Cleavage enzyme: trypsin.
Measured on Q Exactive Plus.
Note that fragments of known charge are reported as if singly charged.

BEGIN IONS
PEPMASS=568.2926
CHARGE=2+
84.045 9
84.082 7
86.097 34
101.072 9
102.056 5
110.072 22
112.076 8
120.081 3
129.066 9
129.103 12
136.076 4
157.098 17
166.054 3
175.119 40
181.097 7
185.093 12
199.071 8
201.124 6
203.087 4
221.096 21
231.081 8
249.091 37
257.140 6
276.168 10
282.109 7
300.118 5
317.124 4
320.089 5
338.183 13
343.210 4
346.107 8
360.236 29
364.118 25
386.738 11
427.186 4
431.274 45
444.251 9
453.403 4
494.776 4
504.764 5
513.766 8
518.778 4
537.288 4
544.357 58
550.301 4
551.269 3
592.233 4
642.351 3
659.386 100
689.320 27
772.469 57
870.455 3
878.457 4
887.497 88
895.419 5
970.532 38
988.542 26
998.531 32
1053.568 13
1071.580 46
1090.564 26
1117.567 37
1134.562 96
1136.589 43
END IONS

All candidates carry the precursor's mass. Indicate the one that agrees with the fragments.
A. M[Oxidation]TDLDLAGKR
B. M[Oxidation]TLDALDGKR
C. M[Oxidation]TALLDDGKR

A fits best. Counting the matched b and y ions gives 14 for A, 8 for B and 7 for C.

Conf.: confident, 99%
Assigned peaks:
84.082 → K-NH3 immonium
86.097 → L/I immonium
101.072 → int. AG-CO
129.066 → int. AG
175.119 → y1
185.093 → b2-CH4SO
221.096 → a2
231.081 → b2-H2O
249.091 → b2
300.118 → b3-CH4SO
343.210 → y3-NH3
346.107 → b3-H2O
360.236 → y3
364.118 → b3
386.738 → y7++
431.274 → y4
444.251 → y8++
494.776 → y9++
544.357 → y5
592.233 → b5
659.386 → y6
772.469 → y7
887.497 → y8
970.532 → y9-H2O
988.542 → y9